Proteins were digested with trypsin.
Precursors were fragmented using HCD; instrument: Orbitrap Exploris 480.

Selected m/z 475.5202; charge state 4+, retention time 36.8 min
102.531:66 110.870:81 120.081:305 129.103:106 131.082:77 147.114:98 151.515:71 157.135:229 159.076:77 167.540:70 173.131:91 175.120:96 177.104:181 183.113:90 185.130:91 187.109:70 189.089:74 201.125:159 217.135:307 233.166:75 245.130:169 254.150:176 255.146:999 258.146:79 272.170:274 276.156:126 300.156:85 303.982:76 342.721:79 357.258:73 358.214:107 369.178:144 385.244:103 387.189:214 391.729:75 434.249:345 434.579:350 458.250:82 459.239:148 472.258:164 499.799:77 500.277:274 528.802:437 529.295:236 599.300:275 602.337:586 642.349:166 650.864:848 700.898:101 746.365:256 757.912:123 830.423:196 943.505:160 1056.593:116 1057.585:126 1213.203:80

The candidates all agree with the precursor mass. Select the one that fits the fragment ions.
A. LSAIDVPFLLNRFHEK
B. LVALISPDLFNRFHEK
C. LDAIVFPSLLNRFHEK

LSAIDVPFLLNRFHEK, choice A. Ion types: b and y; matched: 14 for A, 3 for B and 8 for C.

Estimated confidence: 0.99
Fragment ions: 650.864 = y10++, 602.337 = y9++, 528.802 = y8++, 434.249 = y10+++, 217.135 = int. PF-CO, 120.081 = Imm-F, 500.277 = b5, 157.135 = int. AI-CO, 387.189 = int. SAID, 830.423 = y6, 254.150 = b3-H2O, 245.130 = int. PF, 642.349 = y10-NH3++, 472.258 = y7++, 943.505 = y7, 201.125 = b2, 276.156 = y2, 757.912 = y12++, 1056.593 = y8, 358.214 = int. PFL, 129.103 = y1-H2O, 385.244 = b4, 147.114 = y1, 173.131 = a2, 185.130 = int. AI, 183.113 = b2-H2O, 300.156 = int. AID, 258.146 = y2-H2O, 131.082 = int. SA-CO, 159.076 = int. SA